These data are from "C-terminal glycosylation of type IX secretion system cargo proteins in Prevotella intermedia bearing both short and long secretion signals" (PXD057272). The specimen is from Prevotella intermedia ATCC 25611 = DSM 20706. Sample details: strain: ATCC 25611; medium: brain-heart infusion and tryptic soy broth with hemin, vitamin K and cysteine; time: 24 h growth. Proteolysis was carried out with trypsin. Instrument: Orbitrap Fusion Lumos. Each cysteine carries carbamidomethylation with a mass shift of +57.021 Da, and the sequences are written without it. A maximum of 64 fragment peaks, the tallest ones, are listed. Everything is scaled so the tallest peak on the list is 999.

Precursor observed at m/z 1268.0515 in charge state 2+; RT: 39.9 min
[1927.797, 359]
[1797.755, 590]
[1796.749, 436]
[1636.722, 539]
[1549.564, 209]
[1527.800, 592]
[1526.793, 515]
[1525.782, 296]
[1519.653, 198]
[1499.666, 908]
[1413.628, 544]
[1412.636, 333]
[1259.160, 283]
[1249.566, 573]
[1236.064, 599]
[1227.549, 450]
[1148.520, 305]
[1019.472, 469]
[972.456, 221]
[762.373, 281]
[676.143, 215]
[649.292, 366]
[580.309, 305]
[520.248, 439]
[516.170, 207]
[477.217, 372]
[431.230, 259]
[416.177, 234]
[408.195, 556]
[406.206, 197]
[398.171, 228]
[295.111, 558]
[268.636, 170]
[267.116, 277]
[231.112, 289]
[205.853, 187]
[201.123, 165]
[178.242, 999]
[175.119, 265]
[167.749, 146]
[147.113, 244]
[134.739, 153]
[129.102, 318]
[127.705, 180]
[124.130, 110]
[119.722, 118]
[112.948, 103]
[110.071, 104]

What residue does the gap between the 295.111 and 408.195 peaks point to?
The residue matching the gap of 113.084 is leucine or isoleucine (L/I), residue mass 113.084.

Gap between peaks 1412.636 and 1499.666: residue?
The step is 87.030; serine (S) has residue mass 87.032 and matches it.

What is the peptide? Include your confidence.
M[+15.9949]FLSIMCHSYTEEQLENGSSR - 0.99

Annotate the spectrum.
110.071: imm(H)
175.119: y1
201.123: int LS
231.112: b2-CH4SO
267.116: a2
295.111: b2
406.206: y4
408.195: b3
431.230: b4-CH4SO
477.217: b4-H2O
516.170: int MCHS
520.248: y5
649.292: y6
762.373: y7
1019.472: y9
1148.520: y10
1249.566: y11
1412.636: y12
1413.628: y12 iso1
1499.666: y13
1636.722: y14
1796.749: y15
1797.755: y15 iso1
1927.797: y16

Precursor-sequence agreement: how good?
Theoretical m/z 1268.0511; mass error +0.3 ppm.

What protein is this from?
Glycine--tRNA ligase (glyQS, A0A2G8IB27), residues 379 to 399.

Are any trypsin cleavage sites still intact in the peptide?
No missed sites.